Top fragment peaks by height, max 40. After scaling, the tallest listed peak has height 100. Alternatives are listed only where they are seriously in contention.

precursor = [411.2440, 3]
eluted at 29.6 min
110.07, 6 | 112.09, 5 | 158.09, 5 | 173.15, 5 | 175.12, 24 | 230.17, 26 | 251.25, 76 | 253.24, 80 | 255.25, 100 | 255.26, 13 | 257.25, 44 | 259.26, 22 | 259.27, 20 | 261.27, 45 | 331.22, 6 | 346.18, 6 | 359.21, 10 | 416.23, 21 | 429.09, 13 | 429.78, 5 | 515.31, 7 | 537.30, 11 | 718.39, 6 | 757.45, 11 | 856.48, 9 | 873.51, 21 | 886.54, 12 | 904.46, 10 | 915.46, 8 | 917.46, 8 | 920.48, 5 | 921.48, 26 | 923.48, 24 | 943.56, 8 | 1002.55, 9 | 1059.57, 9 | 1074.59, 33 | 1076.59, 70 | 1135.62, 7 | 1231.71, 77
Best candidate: (tmt)-EGP(ox)K(tmt)GNR - 40%; or something else - 60%
Observed mass: 1230.710 Da
What each peak is:
110.07, 6 "?" | 112.09, 5 "Imm-R-NH3" | 158.09, 5 "y1-NH3+" | 173.15, 5 "?" | 175.12, 24 "y1+" | 230.17, 26 "cleaved tag" | 251.25, 76 "?" | 253.24, 80 "?" | 255.25, 100 "?" | 255.26, 13 "?" | 257.25, 44 "?" | 259.26, 22 "?" | 259.27, 20 "?" | 261.27, 45 "?" | 331.22, 6 "a1+" | 346.18, 6 "y3+" | 359.21, 10 "b1+" | 416.23, 21 "b2+" | 429.09, 13 "?" | 429.78, 5 "?" | 515.31, 7 "?" | 537.30, 11 "?" | 718.39, 6 "?" | 757.45, 11 "?" | 856.48, 9 "y6-NH3+" | 873.51, 21 "y6+" | 886.54, 12 "b4+" | 904.46, 10 "?" | 915.46, 8 "?" | 917.46, 8 "?" | 920.48, 5 "?" | 921.48, 26 "?" | 923.48, 24 "?" | 943.56, 8 "b5+" | 1002.55, 9 "?" | 1059.57, 9 "?" | 1074.59, 33 "?" | 1076.59, 70 "?" | 1135.62, 7 "?" | 1231.71, 77 "prec+"

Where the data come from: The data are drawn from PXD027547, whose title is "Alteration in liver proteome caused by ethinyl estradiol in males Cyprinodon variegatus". Origin (species): Cyprinodon variegatus. The sample: run type: fraction series; material: liver; sex: male; TMT mix: 5 ethinyl estradiol 100 ng/L pools and 5 solvent control (DMSO) pools; time: 7 days exposure. Proteins were proteolysed with trypsin. These spectra were measured on LTQ Orbitrap Elite.